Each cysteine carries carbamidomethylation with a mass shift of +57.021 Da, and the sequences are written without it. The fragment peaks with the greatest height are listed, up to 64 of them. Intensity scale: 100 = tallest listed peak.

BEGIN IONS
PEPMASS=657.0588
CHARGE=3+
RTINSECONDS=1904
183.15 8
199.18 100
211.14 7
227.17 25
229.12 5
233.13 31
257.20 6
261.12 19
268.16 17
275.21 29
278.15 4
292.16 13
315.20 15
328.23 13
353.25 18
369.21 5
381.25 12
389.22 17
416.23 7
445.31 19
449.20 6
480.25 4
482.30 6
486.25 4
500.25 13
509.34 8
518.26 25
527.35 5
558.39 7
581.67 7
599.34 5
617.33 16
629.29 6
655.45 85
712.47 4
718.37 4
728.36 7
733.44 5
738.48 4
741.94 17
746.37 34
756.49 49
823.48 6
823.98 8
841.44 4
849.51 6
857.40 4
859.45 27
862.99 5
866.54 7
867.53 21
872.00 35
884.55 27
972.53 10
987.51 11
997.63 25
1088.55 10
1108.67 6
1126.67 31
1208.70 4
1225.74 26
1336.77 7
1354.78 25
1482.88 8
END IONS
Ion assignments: 275.21 -> y2+; 445.31 -> y4+; 558.39 -> y5+; 655.45 -> y6+; 328.23 -> y6++; 756.49 -> y7+; 884.55 -> y8+; 997.63 -> y9+; 1126.67 -> y10+; 1225.74 -> y11+; 1354.78 -> y12+; 1482.88 -> y13+; 741.94 -> y13++; 823.48 -> y14++; 872.00 -> y15++; 581.67 -> y15+++; 227.17 -> b2+; 972.53 -> b8+; 257.20 -> y2-H2O+; 738.48 -> y7-H2O+; 866.54 -> y8-H2O+; 867.53 -> y8-NH3+; 1108.67 -> y10-H2O+; 1336.77 -> y12-H2O+; 733.44 -> y13-NH3++; 862.99 -> y15-H2O++; 199.18 -> a2+; 183.15 -> LP-CO internal; 211.14 -> LP internal; 229.12 -> EV internal; 233.13 -> PY-CO internal; 261.12 -> PY internal; 268.16 -> PLG internal; 292.16 -> YK internal; 369.21 -> TPLG internal; 381.25 -> PLGI internal; 389.22 -> PYK internal; 486.25 -> KEVE internal; 509.34 -> PLGIK internal; 518.26 -> PYKE internal; 617.33 -> PYKEV internal; 746.37 -> PYKEVE internal; 823.98 -> y14++ isotope
Call: ILPYKEVEIQTPLGIKK
Certainty: 99%
Chemical formula: C93H157N21O25
Error: -5.8 ppm
Matched intensity: 83%
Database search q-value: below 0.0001

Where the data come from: The specimen is from Flavobacterium johnsoniae UW101. Sample conditions: strain: UW101; material: soluble fraction; extract: SDS-PAGE gel bands, trypsin digest. The proteins underwent trypsin digestion. The instrument was Orbitrap Fusion Lumos.